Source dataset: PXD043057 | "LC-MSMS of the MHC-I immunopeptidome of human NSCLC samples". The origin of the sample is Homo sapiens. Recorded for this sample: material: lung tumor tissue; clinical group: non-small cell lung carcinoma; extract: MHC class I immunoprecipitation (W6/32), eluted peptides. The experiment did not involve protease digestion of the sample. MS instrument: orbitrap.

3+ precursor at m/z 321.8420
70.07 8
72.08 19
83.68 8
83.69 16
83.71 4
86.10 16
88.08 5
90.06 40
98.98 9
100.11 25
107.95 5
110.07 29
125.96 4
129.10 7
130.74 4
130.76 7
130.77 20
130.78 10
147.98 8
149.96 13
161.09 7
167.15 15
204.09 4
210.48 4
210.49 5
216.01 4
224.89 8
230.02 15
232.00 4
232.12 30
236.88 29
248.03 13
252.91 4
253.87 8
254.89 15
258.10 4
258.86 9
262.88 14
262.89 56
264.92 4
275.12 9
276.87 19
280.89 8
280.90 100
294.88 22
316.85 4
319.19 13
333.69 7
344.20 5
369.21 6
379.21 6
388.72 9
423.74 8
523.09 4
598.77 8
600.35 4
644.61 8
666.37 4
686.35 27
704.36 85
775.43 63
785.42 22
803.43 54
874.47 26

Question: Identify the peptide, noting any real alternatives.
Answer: HHSRVSVAA, 95%

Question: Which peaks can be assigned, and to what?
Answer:
y(1) 90.06
y(2) 161.09
b(2) 275.12
b(6) 704.36
b(7) 803.43
b(8) 874.47
b(6)-H2O 686.35
b(7)-H2O 785.42
a(7) 775.43
V immonium 72.08
H immonium 110.07

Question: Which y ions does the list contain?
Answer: y1 and y2.

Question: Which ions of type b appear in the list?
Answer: b2, b6, b7 and b8.

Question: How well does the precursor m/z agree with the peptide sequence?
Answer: The deviation from the calculated m/z of 321.8421 is -0.5 ppm.